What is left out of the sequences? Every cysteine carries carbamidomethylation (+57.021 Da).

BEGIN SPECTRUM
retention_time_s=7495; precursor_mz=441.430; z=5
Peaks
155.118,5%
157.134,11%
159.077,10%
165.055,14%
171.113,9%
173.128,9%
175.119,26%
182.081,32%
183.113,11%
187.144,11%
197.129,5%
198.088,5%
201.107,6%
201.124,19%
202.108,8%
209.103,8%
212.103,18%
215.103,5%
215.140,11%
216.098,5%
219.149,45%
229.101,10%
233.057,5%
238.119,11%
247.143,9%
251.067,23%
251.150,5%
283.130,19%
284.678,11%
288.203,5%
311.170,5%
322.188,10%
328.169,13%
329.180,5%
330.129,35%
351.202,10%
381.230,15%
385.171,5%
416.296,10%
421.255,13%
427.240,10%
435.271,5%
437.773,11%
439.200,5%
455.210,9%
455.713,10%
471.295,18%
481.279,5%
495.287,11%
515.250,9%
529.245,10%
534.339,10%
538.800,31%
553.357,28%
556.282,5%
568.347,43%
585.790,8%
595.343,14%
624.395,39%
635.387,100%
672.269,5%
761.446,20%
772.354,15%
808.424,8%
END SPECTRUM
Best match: VDDMPNALSALSDLHAHKLR (confident, 99%)
Calculated monoisotopic mass: 2202.1215 Da | Explained intensity: 29% | Taxon: Homo sapiens | Stretches of unproven order: V1-D2, M4-N6, A7-A10
Assigned peaks:
- y1, 175.119
- y2, 288.203
- y3, 416.296
- y4, 553.357
- y5, 624.395
- y6, 761.446
- y6^2+, 381.230
- y7^2+, 437.773
- y8^2+, 495.287
- y9^2+, 538.800
- y10^2+, 595.343
- b2, 215.103
- b3, 330.129
- b6, 672.269
- int LHA, 322.188

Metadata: The sample was obtained from Homo sapiens. Sample conditions: material: colon mucosa biopsy (sigmoid); clinical group: ulcerative colitis (non-inflamed tissue); method: nanoLC C18, Q Exactive Plus, positive DDA, label-free. Which fragmentation method? HCD.